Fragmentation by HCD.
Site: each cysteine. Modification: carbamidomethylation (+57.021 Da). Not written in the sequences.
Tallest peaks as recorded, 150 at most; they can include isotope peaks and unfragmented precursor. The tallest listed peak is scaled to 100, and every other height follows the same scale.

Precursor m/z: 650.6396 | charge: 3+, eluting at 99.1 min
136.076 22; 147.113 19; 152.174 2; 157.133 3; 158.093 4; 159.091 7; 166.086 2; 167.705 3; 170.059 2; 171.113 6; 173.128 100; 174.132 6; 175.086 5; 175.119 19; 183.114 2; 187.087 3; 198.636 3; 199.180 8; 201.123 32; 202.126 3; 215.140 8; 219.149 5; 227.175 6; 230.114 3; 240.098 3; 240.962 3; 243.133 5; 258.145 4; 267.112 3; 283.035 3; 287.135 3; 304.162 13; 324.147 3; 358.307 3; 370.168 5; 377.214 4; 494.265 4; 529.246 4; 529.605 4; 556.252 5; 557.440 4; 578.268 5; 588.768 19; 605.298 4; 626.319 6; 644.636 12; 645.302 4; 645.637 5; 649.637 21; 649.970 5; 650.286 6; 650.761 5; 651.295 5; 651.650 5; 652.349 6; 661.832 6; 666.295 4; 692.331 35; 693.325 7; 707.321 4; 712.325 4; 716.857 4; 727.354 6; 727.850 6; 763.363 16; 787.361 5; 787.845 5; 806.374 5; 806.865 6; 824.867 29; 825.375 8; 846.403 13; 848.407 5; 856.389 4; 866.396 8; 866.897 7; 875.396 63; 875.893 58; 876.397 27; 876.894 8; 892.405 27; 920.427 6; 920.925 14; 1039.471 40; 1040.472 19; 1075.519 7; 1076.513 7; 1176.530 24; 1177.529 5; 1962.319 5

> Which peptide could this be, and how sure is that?
SLTGQTWHFEASTAEER (very strong)

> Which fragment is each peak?
158.093 [y1-NH3] | 159.091 [Imm-W] | 173.128 [a2] | 174.132 [a2 isotope] | 175.119 [y1] | 183.114 [b2-H2O] | 201.123 [b2] | 202.126 [b2 isotope] | 215.140 [int(LT)] | 230.114 [int(QT)] | 287.135 [y2-NH3] | 304.162 [y2] | 324.147 [int(WH)] | 588.768 [y10 2+] | 644.636 [p-H2O 3+] | 763.363 [y7] | 787.361 [y13-H2O 2+] | 787.845 [y13-NH3 2+] | 824.867 [y14 2+] | 825.375 [y14 2+ isotope] | 866.396 [y15-H2O 2+] | 866.897 [y15-H2O 2+ isotope] | 875.396 [y15 2+] | 875.893 [y15 2+ isotope] | 876.397 [y15 2+ 2nd isotope] | 876.894 [y15 2+ 3rd isotope] | 892.405 [y8] | 1039.471 [y9] | 1040.472 [y9 isotope] | 1176.530 [y10] | 1177.529 [y10 isotope]

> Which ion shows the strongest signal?
The peak at m/z 173.128 comes from a2, that is, the first 2 residues (SL), charge 1+, minus CO.

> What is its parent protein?
Arf-GAP with GTPase, ANK repeat and PH domain-containing protein 3 (AGAP3, Q96P47), residues 577 to 593.

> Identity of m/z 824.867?
What appears at m/z 824.867 is y14 2+, namely the last 14 residues (GQTWHFEASTAEER), charge 2+.